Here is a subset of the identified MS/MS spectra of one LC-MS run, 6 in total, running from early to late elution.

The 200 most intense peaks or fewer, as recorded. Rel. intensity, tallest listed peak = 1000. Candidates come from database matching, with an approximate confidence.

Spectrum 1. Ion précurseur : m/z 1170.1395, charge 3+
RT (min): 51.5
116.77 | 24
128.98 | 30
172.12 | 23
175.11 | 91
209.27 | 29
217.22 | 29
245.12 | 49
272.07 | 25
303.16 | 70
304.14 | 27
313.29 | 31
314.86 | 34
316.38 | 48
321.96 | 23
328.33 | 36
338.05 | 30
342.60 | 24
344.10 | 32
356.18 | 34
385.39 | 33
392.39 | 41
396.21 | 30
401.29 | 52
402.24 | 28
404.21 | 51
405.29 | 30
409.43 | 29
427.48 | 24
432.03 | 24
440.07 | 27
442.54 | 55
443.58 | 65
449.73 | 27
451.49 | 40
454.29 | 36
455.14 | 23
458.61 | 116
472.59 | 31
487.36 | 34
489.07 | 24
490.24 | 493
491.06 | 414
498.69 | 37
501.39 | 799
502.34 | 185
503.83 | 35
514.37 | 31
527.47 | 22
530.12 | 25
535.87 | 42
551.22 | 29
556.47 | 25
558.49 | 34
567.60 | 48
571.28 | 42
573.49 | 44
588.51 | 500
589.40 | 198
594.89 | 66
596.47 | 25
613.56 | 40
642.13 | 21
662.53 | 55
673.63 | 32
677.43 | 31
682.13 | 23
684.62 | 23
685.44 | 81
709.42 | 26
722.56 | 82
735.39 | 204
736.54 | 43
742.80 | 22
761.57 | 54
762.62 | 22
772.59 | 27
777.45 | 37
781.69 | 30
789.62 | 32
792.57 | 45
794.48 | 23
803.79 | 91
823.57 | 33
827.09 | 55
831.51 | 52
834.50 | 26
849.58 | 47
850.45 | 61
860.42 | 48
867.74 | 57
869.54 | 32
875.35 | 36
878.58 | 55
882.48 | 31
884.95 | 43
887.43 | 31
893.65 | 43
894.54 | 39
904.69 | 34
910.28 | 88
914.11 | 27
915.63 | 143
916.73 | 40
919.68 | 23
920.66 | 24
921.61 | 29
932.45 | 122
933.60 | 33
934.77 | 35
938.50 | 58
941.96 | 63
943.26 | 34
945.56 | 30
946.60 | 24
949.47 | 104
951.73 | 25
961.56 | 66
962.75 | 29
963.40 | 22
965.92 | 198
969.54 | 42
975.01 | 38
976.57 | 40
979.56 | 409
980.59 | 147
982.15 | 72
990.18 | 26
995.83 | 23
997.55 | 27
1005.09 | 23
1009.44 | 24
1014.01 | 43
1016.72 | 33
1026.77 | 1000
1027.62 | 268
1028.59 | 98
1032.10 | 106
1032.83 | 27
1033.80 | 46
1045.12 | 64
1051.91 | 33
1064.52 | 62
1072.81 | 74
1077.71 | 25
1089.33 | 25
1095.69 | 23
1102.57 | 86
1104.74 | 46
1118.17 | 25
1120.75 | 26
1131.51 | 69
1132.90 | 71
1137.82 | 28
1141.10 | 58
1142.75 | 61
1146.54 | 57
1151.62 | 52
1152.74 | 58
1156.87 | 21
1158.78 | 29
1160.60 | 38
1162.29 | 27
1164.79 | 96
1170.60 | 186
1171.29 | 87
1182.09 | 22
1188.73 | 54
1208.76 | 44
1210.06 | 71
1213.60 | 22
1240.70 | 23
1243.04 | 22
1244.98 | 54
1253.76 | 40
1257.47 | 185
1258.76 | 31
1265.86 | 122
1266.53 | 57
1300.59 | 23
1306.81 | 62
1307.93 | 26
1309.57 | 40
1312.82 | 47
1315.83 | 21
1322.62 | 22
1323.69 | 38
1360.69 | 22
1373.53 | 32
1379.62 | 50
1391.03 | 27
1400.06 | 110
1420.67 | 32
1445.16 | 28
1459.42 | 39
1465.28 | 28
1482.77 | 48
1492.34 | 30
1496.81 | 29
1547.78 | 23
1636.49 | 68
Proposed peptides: {"VGDEVIVHC[+57.0215]NQDDGDDEEC[+57.0215]NGGDPM[+15.9949]FSPTQR": "99%"}
Cleavages seen: 13 of 30
What each peak is: 175.11 y1; 401.29 b4; 404.21 y3; 490.24 y8^2; 501.39 y4; 502.34 y4 isotope; 588.51 y5; 589.40 y5 isotope; 735.39 y6; 736.54 y6 isotope; 849.58 b8; 882.48 y7; 949.47 b17^2; 979.56 y8; 980.59 y8 isotope; 1151.62 y10; 1265.86 b23^2; 1322.62 y12; 1482.77 y13

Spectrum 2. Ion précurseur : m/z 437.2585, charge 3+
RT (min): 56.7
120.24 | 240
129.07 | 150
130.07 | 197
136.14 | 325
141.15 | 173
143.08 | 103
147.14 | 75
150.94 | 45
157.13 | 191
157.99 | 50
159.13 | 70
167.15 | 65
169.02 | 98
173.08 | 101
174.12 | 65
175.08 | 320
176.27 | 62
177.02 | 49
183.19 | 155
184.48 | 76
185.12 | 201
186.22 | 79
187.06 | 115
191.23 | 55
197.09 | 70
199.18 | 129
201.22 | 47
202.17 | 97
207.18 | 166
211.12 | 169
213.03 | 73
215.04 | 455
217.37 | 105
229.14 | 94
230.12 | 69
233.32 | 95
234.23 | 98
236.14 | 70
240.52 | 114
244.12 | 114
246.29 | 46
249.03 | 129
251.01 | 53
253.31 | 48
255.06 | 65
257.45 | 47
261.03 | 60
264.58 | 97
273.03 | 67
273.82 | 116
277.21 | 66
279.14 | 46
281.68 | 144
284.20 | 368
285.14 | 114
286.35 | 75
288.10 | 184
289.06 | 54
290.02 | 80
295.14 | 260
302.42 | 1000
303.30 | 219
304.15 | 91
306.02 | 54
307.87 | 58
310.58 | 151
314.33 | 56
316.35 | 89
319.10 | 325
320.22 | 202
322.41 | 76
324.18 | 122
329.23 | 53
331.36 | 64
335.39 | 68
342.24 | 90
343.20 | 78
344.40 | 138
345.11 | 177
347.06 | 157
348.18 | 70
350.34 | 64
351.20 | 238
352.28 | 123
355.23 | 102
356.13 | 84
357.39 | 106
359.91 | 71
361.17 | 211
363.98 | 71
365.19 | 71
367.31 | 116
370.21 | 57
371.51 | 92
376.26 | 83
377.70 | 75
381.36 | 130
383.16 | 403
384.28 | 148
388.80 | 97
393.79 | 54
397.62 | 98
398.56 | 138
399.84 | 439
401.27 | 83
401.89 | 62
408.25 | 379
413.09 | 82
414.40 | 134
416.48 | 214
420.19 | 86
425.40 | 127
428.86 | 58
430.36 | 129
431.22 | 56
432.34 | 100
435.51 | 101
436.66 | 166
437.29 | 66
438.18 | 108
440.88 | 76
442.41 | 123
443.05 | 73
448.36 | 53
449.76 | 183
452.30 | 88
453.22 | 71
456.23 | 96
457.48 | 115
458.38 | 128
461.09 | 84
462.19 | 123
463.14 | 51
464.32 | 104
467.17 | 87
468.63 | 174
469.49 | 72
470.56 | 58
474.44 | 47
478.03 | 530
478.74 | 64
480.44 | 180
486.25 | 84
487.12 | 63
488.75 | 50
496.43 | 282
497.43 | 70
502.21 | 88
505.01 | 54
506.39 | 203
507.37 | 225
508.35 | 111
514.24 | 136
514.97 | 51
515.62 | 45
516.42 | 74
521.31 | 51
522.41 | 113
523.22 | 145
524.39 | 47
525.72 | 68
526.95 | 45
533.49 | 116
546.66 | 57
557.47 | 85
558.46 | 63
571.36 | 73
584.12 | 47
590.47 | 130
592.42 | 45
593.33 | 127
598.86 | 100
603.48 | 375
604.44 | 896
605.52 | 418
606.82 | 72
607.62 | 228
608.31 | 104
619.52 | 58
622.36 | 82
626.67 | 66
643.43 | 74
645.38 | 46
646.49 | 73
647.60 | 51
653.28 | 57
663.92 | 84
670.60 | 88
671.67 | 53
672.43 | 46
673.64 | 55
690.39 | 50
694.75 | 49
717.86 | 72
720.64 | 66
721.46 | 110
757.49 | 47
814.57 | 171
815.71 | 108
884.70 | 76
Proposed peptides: {"LPADVPLPGKFR": "98%"}
Cleavages seen: 8 of 11
What each peak is: 120.24 immonium F; 175.08 y1; 183.19 a2; 211.12 b2; 399.84 y11^3; 457.48 y8^2; 496.43 b5; 497.43 b5 isotope; 507.37 y4; 593.33 b6; 598.86 y11^2; 604.44 y5; 605.52 y5 isotope; 814.57 y7; 815.71 y7 isotope

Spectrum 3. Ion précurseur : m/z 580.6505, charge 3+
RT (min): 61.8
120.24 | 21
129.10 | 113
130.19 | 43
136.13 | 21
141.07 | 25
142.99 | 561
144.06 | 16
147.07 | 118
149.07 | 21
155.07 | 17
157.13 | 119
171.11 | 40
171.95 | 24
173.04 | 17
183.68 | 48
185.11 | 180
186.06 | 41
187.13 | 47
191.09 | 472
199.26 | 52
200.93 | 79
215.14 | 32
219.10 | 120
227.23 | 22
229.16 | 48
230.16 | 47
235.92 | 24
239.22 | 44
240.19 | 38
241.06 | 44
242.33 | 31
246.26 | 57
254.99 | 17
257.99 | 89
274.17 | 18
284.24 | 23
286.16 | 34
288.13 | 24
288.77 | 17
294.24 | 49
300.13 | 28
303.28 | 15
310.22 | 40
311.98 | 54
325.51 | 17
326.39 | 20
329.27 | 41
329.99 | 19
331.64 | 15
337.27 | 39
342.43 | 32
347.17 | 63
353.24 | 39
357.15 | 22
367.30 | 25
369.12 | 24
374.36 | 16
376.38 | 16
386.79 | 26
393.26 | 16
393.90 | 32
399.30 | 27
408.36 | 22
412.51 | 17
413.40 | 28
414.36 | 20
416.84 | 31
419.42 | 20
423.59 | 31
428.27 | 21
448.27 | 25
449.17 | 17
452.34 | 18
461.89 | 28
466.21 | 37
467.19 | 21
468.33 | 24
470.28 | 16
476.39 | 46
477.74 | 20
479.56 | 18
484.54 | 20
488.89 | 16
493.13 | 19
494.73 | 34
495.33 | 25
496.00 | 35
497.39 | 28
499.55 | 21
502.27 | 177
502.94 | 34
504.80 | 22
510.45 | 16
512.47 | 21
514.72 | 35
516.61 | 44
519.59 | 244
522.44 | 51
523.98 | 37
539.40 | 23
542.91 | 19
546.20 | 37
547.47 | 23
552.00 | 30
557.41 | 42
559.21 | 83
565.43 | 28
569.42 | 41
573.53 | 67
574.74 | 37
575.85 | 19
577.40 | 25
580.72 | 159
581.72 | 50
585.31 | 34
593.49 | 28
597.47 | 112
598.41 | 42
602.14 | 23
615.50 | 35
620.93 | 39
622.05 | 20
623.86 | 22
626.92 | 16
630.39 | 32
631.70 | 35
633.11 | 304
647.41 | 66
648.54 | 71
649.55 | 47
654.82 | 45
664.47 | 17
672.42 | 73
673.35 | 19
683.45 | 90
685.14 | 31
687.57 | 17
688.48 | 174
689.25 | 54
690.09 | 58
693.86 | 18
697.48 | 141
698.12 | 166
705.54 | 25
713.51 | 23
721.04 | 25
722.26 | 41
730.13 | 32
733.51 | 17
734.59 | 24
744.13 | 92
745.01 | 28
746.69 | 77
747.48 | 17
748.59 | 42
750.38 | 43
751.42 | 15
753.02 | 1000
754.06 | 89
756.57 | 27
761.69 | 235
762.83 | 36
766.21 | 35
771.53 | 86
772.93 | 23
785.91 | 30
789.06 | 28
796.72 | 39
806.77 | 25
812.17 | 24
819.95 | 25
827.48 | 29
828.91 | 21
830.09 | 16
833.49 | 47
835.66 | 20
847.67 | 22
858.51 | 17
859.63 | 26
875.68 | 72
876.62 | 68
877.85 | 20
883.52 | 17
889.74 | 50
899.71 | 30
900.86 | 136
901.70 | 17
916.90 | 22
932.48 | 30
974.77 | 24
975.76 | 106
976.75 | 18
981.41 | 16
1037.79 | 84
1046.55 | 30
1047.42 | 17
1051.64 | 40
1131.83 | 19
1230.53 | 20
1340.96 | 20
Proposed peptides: {"SMQEAGVHEVVLLTVK": "99%"}
Cleavages seen: 8 of 15
What each peak is: 129.10 y1-H2O; 147.07 y1; 191.09 a2; 219.10 b2; 246.26 y2; 519.59 y9^2; 597.47 y11^2; 633.11 y12^2; 672.42 y6; 673.35 y6 isotope; 688.48 b13-H2O^2 or y13-H2O^2; 697.48 b13^2 or y13^2; 761.69 y14^2; 771.53 y7; 1037.79 y9

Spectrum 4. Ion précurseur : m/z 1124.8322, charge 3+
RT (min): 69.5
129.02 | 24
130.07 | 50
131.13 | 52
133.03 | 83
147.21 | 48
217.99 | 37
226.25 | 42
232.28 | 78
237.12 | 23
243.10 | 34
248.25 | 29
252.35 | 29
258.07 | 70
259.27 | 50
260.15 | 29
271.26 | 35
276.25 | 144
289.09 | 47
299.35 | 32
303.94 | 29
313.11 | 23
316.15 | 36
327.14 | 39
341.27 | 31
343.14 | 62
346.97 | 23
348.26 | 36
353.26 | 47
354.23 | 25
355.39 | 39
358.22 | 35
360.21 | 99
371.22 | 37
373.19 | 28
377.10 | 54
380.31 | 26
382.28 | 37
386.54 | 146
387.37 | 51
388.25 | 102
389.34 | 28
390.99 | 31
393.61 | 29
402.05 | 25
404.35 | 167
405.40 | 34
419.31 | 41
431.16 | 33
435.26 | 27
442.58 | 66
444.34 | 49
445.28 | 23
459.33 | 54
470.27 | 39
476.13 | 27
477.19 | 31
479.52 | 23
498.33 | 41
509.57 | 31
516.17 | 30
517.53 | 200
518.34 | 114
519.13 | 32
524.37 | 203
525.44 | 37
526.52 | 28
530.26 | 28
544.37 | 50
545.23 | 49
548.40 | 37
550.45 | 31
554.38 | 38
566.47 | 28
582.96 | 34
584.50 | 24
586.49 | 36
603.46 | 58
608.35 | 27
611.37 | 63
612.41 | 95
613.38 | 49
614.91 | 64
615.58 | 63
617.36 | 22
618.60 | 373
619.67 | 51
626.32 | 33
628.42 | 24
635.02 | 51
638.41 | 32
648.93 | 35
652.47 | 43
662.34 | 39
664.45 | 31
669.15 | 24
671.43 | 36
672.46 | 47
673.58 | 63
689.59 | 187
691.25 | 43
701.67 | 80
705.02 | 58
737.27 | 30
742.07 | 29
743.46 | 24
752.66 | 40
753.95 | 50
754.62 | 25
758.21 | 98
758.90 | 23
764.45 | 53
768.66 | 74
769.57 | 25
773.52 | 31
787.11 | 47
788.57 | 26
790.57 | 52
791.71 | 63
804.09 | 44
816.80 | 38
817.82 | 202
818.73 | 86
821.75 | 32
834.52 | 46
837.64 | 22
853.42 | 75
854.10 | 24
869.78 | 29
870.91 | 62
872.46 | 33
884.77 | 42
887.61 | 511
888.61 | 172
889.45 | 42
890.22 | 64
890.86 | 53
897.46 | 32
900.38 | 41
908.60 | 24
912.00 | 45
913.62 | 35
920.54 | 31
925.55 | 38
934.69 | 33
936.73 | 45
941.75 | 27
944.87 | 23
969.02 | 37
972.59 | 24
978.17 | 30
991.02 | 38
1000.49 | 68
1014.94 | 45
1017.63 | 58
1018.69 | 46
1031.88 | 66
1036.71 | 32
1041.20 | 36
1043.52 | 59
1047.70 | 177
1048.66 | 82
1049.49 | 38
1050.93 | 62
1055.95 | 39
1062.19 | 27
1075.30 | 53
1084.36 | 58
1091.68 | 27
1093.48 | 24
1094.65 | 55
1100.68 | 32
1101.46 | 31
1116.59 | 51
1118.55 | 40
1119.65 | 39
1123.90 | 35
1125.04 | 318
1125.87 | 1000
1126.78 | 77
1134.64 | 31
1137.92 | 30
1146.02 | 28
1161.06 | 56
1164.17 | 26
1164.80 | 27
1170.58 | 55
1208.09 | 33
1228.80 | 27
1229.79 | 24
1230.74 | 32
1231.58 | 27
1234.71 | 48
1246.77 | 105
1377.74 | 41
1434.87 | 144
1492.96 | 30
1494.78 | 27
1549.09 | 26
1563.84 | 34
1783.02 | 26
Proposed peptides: {"VAAGPTNFMQSEC[+57.0215]VSC[+57.0215]GAC[+57.0215]VQAC[+57.0215]PTATLQEK": "99%"}
Cleavages seen: 15 of 30
What each peak is: 147.21 y1; 276.25 y2; 299.35 b4; 404.35 y3; 405.40 y3 isotope; 444.34 y8^2; 517.53 y4; 524.37 y9^2; 611.37 b7; 618.60 y5; 619.67 y5 isotope; 672.46 y6-NH3; 673.58 y12^2; 689.59 y6; 773.52 y7-NH3; 790.57 y7; 817.82 y15^2; 887.61 y8; 888.61 y8 isotope; 890.22 b17-H2O^2; 1017.63 b10; 1018.69 b10 isotope; 1047.70 y9; 1048.66 y9 isotope; 1100.68 y10-H2O; 1246.77 y11

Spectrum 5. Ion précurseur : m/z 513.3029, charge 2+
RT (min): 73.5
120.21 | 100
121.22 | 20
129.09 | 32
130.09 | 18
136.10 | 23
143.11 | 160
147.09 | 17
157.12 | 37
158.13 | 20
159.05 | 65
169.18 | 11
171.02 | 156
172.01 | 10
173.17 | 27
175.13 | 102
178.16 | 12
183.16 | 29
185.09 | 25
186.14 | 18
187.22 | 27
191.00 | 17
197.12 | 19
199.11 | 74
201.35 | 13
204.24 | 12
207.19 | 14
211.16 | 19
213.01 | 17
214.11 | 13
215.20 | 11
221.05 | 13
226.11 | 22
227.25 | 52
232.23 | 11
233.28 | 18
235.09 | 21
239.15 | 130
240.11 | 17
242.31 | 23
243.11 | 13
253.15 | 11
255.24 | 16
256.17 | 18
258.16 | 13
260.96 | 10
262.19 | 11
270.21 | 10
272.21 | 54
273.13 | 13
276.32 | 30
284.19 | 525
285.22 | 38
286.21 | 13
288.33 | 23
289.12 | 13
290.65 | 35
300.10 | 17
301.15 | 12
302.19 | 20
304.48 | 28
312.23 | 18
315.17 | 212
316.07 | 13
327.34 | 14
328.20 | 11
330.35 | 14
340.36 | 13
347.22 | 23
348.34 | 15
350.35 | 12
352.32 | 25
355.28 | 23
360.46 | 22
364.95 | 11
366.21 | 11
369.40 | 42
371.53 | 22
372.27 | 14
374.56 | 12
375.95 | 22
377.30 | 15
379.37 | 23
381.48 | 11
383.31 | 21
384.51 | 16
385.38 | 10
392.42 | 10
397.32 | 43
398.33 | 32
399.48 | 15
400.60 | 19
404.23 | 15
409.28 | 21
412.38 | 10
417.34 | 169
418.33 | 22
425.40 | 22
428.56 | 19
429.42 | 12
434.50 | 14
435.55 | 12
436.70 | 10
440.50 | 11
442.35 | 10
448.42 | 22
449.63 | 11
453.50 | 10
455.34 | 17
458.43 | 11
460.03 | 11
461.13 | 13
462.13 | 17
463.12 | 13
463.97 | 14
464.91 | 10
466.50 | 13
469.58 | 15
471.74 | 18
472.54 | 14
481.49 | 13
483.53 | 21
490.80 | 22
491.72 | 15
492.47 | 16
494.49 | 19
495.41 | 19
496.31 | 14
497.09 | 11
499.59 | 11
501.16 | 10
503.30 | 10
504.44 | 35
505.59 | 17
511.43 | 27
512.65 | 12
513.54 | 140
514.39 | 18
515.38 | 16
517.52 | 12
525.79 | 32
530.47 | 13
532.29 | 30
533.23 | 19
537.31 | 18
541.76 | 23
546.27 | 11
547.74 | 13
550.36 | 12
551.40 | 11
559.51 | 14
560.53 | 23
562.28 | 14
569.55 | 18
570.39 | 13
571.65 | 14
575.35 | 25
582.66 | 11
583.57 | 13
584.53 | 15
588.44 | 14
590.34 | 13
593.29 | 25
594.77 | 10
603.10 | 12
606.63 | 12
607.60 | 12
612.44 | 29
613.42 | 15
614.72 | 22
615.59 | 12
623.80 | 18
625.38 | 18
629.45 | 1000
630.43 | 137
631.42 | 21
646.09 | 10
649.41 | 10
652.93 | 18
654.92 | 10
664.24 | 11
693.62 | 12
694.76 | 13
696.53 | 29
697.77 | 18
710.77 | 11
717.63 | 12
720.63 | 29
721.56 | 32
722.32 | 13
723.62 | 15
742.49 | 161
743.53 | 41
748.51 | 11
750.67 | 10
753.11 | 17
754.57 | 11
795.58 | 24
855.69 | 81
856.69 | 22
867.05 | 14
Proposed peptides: {"GLLLPDLER": "99%"}
Cleavages seen: 6 of 8
What each peak is: 143.11 a2; 157.12 y1-H2O; 171.02 b2; 175.13 y1; 284.19 b3; 315.17 y5^2; 379.37 b4-H2O; 397.32 b4; 417.34 y3; 418.33 y3 isotope; 532.29 y4; 629.45 y5; 630.43 y5 isotope; 742.49 y6; 743.53 y6 isotope; 855.69 y7; 856.69 y7 isotope

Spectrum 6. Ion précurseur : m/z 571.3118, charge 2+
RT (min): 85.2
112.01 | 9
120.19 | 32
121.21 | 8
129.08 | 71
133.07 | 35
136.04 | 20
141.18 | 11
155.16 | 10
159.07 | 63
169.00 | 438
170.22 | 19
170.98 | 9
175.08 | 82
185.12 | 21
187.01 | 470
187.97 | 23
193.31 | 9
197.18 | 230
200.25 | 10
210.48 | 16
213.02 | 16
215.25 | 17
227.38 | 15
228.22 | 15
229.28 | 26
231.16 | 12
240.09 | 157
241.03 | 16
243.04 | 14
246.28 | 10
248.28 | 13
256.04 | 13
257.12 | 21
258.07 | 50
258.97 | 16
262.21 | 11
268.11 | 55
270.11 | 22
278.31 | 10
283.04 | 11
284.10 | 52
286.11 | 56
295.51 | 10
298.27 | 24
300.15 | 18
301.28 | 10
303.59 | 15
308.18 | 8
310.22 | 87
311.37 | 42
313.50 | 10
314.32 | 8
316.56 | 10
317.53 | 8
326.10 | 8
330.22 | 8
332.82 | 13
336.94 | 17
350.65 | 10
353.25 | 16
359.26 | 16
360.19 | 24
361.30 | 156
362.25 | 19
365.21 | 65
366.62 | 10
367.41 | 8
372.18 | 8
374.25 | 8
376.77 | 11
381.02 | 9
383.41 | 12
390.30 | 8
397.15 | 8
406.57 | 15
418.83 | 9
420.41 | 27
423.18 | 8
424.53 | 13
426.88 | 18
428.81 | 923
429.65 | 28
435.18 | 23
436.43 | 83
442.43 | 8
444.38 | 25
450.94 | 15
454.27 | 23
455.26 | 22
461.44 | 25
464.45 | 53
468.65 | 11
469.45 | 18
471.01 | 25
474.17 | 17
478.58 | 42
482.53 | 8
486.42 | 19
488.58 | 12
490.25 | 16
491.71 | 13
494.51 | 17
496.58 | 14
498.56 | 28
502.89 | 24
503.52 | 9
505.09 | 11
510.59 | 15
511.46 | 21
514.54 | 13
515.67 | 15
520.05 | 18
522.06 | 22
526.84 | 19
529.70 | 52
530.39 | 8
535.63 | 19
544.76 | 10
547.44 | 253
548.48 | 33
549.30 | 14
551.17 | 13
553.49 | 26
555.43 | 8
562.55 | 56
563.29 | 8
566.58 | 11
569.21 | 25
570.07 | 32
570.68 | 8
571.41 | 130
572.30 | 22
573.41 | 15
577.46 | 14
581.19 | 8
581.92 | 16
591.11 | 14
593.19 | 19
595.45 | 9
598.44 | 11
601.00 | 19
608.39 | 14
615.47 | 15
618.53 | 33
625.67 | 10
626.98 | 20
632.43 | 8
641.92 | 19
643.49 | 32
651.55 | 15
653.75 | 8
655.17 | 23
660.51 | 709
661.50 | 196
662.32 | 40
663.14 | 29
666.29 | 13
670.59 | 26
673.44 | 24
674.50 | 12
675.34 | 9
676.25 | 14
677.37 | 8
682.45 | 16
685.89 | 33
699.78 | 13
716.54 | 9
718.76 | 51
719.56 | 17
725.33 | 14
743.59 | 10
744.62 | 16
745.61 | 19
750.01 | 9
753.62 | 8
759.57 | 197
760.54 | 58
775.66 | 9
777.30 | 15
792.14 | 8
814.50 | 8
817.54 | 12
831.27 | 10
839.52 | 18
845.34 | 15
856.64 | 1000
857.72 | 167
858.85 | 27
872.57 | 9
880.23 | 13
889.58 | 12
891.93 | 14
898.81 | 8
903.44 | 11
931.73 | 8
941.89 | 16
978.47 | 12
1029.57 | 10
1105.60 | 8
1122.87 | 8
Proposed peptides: {"EGVPVLWWR": "99%"}
Cleavages seen: 7 of 8
What each peak is: 169.00 b2-H2O; 175.08 y1; 187.01 b2; 268.11 b3-H2O; 286.11 b3; 361.30 y2; 362.25 y2 isotope; 365.21 b4-H2O; 428.81 y6^2; 464.45 b5-H2O; 547.44 y3; 548.48 y3 isotope; 643.49 y4-NH3; 660.51 y4; 661.50 y4 isotope; 759.57 y5; 760.54 y5 isotope; 856.64 y6; 857.72 y6 isotope

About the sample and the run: Organism of origin: Methylorubrum extorquens PA1. The proteins were cleaved with trypsin. How were the spectra acquired? On Orbitrap Fusion, using HCD. Fragment m/z values are accurate only to about 0.5.